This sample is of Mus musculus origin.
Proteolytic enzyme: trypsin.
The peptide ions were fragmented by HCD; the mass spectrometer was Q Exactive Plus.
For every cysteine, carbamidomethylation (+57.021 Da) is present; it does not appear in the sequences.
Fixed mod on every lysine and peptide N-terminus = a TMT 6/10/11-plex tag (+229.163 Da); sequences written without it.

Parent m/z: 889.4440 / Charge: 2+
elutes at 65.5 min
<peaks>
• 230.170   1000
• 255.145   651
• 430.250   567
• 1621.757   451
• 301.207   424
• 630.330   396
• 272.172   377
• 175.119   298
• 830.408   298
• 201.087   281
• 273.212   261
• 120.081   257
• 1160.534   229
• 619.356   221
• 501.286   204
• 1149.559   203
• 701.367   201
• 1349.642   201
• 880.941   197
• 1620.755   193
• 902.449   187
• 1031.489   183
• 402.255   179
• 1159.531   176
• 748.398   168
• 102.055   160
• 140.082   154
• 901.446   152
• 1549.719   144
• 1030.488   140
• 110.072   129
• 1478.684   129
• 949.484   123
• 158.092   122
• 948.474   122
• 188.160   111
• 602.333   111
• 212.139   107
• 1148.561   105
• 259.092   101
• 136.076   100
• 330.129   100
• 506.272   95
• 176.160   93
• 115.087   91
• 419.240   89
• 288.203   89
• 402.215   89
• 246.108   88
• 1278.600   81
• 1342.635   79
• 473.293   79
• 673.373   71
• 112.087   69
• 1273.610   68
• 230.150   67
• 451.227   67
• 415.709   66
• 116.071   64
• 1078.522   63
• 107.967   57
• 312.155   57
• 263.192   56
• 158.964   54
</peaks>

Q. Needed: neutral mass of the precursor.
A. 1776.873 Da = 2 × (m/z − 1.00728).

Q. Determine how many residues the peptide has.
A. Peptide length = 14 residues.

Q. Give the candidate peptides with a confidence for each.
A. AEAEAQ[+0.9840]AEELSFPR
Assignment confidence: 99%

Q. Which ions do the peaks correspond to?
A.
  175.119 y1+
  272.172 y2+
  419.240 y3+
  506.272 y4+
  619.356 y5+
  748.398 y6+
  948.474 y8+
  1148.561 y10+
  301.207 b1+
  430.250 b2+
  501.286 b3+
  630.330 b4+
  701.367 b5+
  830.408 b6+
  901.446 b7+
  1030.488 b8+
  1159.531 b9+
  158.092 y1-NH3+
  255.145 y2-NH3+
  402.215 y3-NH3+
  602.333 y5-NH3+
  273.212 a1+
  402.255 a2+
  473.293 a3+
  673.373 a5+
  201.087 int. EA
  259.092 int. EE
  330.129 int. EAE
  102.055 immonium E
  112.087 immonium R-NH3
  120.081 immonium F
  230.170 cleaved tag
  949.484 y8+ isotope
  1160.534 b9+ isotope

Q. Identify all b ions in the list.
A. b1, b2, b3, b4, b5, b6, b7, b8 and b9.

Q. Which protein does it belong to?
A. Pyruvate carboxylase, mitochondrial (Pc, Q05920), residues 929 to 942 (not unique: other genes encoding it, 1).

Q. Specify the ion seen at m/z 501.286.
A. The peak at m/z 501.286 is the ion b3+, which here means the first 3 residues (AEA), charge 1+.